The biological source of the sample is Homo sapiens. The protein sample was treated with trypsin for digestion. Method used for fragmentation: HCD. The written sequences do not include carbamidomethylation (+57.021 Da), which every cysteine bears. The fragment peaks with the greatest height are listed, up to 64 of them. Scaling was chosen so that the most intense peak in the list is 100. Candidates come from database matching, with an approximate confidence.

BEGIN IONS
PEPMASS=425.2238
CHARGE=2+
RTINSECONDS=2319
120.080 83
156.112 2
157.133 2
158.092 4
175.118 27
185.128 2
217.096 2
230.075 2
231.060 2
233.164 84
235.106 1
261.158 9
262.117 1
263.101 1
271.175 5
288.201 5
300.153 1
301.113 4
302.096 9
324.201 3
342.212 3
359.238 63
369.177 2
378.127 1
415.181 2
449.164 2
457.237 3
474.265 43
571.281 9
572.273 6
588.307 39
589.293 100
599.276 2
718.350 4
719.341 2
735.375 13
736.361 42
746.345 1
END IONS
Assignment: LFN[Deamidated]DAIR (near certain, 99%)
Modified residues: deamidation on N3
Elemental formula: C38H60N10O12
Theoretical neutral mass: 848.4392 Da
Precursor error: -7.3 ppm
Explained intensity: 87%
Measured neutral mass: 848.433 Da
Residues the ladder does not order: none
Explained peaks:
immonium F 120.08
int(AI-CO) 157.13
y1-NH3 158.09
y1 175.12
int(AI) 185.13
int(N[Deamidated]D) 231.06
a2 233.16
int(FN[Deamidated]-CO) 235.11
b2 261.16
int(FN[Deamidated]) 263.10
y2-NH3 271.18
y2 288.20
int(DAI) 300.15
int(N[Deamidated]DA) 302.10
y3-NH3 342.21
y3 359.24
int(FN[Deamidated]D) 378.13
int(N[Deamidated]DAI) 415.18
int(FN[Deamidated]DA) 449.16
y4-NH3 457.24
y4 474.27
y5-H2O 571.28
y5 589.29
y6-H2O 718.35
y6 736.36